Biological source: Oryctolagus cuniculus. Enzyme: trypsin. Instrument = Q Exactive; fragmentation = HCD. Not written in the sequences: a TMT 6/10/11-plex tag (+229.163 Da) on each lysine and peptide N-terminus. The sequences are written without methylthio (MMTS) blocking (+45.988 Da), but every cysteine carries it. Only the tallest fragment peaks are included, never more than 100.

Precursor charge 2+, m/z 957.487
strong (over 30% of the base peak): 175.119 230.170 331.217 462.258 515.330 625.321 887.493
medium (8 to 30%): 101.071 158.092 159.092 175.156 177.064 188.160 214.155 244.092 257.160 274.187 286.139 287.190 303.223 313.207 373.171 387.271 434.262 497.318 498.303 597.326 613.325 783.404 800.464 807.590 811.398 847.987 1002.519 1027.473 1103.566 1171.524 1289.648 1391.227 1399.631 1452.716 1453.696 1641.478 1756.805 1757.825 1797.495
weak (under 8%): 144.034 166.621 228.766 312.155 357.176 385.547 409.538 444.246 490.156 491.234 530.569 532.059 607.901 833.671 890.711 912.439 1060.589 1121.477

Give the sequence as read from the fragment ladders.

Neutral precursor mass: 1912.959 Da, from m/z 957.487 at charge 2+.

Start at 19.018 (water plus a proton) and follow the y series from the C-terminus:
y1 175.119: +156.101 = R
y2 274.187: +99.068 = V
y3 387.271: +113.084 = L/I
y4 515.330: +128.059 = Q
y? 800.464: +285.134 = a gap (could be E + R, or V + W, in either order)
y? 887.493: +87.029 = S
y? 1002.519: +115.026 = D
y? 1103.566: +101.047 = T
y? 1289.648: +186.082 = W
y? 1452.716: +163.068 = Y
Beyond the last y ion, up to the whole peptide (MH+): 461.25 = a gap (could be M + T, after taking off the terminal +229.16, in either order)

b series, read from the N-terminus, beginning at a proton (1.007):
b1 331.217: +330.210 = T with the terminal +229.16
b2 462.258: +131.041 = M
b3 625.321: +163.063 = Y
b4 811.398: +186.077 = W
b5 912.439: +101.041 = T
b6 1027.473: +115.034 = D
b8 1171.524: +144.051 = a gap (could be G + S, in either order)
b10 1399.631: +228.107 = a gap (could be D + L/I, or E + V, or M + P, in either order)

The complement of y 800.464 lies 57.01 from b 1171.524: G

Putting the steps together: TMYWTDSG[gap 228.107]QLVR. This is not a full sequence. L stands for leucine or isoleucine, which have the same mass.

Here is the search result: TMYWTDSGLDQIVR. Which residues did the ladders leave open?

The gap of 228.107 is LD, calculated 228.111.
Its calculated mass is 1912.956 Da, and the precursor gives 1912.959.

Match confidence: near certain
Explained peaks: 101.071 is immonium Q, 158.092 is y_1-NH3, 159.092 is immonium W, 175.119 is y_1, 230.170 is intact tag, 244.092 is int. DQ, 257.160 is y_2-NH3, 274.187 is y_2, 286.139 is int. GLD, 303.223 is a_1, 331.217 is b_1, 357.176 is int. LDQ, 373.171 is int. DSGL, 387.271 is y_3, 434.262 is a_2, 444.246 is y_8++, 462.258 is b_2, 497.318 is y_4-H2O, 498.303 is y_4-NH3, 515.330 is y_4, 597.326 is a_3, 613.325 is y_5-NH3, 625.321 is b_3, 783.404 is a_4, 800.464 is y_7, 811.398 is b_4, 887.493 is y_8, 912.439 is b_5, 1002.519 is y_9, 1027.473 is b_6, 1103.566 is y_10, 1171.524 is b_8, 1289.648 is y_11, 1399.631 is b_10, 1452.716 is y_12